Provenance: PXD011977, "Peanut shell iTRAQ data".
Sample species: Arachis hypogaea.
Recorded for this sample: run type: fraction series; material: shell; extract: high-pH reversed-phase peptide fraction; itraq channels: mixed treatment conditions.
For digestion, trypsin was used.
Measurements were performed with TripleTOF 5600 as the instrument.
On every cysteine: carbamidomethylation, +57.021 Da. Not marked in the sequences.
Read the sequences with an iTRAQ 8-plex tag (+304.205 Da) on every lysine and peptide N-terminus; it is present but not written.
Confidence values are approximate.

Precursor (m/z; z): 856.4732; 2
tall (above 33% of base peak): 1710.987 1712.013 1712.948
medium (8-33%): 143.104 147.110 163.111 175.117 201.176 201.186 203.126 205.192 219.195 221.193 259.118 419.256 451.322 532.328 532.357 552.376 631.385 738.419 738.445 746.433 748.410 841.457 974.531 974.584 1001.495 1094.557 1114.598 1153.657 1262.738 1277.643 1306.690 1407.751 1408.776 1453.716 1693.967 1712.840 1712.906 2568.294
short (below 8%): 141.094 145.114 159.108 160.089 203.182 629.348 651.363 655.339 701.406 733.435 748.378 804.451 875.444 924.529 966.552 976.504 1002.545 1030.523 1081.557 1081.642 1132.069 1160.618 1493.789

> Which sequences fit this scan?
#1 NLVDEVWTK (prob. 99%)

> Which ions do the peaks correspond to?
451.322,y_1
552.376,y_2
738.445,y_3
966.552,y_5
1081.557,y_6
419.256,b_1
532.328,b_2
631.385,b_3
746.433,b_4
875.444,b_5
974.531,b_6
1160.618,b_7

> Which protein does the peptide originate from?
Xaa-Pro aminopeptidase P (Ahy_B05g079414, A0A444Z9S5), residues 139 to 147.

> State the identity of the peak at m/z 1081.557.
The annotation at m/z 1081.557 is y_6, which stands for the last 6 residues (DEVWTK), charge 1+.

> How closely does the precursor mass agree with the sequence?
The m/z calculates to 856.4956, so the error is -26.1 ppm.